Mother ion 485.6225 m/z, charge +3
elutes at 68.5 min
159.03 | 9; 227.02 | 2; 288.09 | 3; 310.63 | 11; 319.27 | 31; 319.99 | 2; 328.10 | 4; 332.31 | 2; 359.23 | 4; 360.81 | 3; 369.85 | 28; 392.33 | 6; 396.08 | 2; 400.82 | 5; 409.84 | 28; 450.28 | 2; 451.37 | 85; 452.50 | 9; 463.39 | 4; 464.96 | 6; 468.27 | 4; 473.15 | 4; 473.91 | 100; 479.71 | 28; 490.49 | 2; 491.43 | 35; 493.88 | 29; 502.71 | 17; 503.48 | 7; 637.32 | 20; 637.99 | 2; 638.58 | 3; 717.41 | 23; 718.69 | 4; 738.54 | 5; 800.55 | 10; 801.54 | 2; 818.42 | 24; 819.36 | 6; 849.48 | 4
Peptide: (tmtpro)-SVPETWK(tmtpro), probability 0.99
Modifications: a TMTpro tag on the N-terminus and a TMTpro tag on K7; Theoretical neutral mass: 1453.8426 Da; Error: +2.1 ppm; Bonds covered: 5 of 6; From protein: Peripherin-2 (Prph2, P15499); Residues: 311-317; Taxon: Mus musculus; Observed mass: 1453.846 Da
Fragment ions: 451.37: y1; 637.32: y2; 319.27: y2^2+; 738.54: y3; 369.85: y3^2+; 392.33: b1; 491.43: b2; 717.41: b4; 359.23: b4^2+; 818.42: b5; 409.84: b5^2+; 502.71: b6^2+; 849.48: y4-18; 473.91: y5-18^2+; 800.55: b5-18; 400.82: b5-18^2+; 493.88: b6-18^2+; 463.39: a2; 479.71: precursor-18^3+; 159.03: immonium W; 452.50: y1 13C; 801.54: b5-18 13C; 819.36: b5 13C

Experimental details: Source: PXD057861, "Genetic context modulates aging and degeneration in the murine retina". Species sampled: Mus musculus. Sample conditions: material: retina; mixed conditions: nine mouse strains at 4, 12 and 18 months, both sexes, plus pooled carrier channel. The proteins were cleaved with trypsin. Mass spectrometer Orbitrap Eclipse, fragmentation CID. Fragment m/z values are accurate only to about 0.5.